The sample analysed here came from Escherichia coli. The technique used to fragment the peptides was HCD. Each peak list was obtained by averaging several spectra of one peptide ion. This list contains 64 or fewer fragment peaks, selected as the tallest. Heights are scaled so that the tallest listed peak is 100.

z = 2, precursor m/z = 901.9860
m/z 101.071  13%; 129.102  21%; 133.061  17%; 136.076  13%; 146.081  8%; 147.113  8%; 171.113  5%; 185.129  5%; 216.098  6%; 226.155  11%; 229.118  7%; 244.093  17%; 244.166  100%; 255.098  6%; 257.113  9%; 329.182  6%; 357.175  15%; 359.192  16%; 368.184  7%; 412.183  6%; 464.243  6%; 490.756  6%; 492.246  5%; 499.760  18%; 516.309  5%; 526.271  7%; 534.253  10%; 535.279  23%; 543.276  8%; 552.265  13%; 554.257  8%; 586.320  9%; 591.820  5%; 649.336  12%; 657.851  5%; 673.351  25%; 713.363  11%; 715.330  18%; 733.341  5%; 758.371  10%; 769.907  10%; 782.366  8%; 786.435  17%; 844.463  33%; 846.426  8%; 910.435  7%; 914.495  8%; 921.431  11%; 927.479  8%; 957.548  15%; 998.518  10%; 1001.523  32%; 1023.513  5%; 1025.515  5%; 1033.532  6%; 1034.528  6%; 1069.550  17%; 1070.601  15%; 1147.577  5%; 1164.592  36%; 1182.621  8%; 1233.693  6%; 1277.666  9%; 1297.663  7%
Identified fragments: 844.46 y9, 957.55 y10 +L, 1233.69 y12 +YL, 255.10 b2 +[+42.0106]-PD, 368.18 b3 +I, 733.34 b6 +TTY, 846.43 b7 +L, 552.27 b5-H2O, 715.33 b6-H2O, 998.52 b9-H2O, 136.08 immonium Y
Peptide: [+42.0106]-PDITTYLLGSNAAAVVR [fairly high, 90%]
Theoretical neutral mass: 1801.9574 Da
Intensity explained: 17%
Bond coverage: 6 of 16
Source protein: Universal stress protein F (uspF, P37903)